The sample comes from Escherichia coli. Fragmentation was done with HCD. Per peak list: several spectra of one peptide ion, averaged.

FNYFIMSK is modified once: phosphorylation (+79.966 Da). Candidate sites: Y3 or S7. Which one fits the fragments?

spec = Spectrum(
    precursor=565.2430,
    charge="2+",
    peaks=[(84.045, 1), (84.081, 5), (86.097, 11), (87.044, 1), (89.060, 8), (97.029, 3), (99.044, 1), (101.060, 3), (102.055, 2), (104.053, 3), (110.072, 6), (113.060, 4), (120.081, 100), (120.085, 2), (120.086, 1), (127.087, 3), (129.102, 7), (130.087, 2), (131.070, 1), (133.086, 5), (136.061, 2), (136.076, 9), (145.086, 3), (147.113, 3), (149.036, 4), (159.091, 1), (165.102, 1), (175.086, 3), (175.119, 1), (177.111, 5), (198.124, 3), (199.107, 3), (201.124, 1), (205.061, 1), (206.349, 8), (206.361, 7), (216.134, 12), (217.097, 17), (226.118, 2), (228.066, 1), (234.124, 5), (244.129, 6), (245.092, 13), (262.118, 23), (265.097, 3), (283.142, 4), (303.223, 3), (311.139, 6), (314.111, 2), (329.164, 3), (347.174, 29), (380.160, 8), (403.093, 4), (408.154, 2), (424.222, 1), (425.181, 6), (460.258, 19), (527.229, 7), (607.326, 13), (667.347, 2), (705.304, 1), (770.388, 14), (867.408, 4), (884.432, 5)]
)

The modified site is S7, giving FNYFIMS(ph)K. Placement on S7 fits y2 at 314.111, b3 at 425.181 and y5 at 705.304; placement on Y3 does not.

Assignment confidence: 0.99
Ion assignments:
* 84.081 = imm K-17
* 86.097 = imm L/I
* 104.053 = imm M
* 120.081 = imm F
* 129.102 = y1-18
* 130.087 = y1-17
* 136.076 = imm Y
* 147.113 = y1
* 216.134 = y2-98
* 234.124 = a2
* 245.092 = b2-17
* 262.118 = b2
* 283.142 = int(YF-28)
* 311.139 = int(YF)
* 314.111 = y2
* 347.174 = y3-98
* 408.154 = b3-17
* 424.222 = int(YFI)
* 425.181 = b3
* 460.258 = y4-98
* 607.326 = y5-98
* 705.304 = y5
* 770.388 = y6-98
* 884.432 = y7-98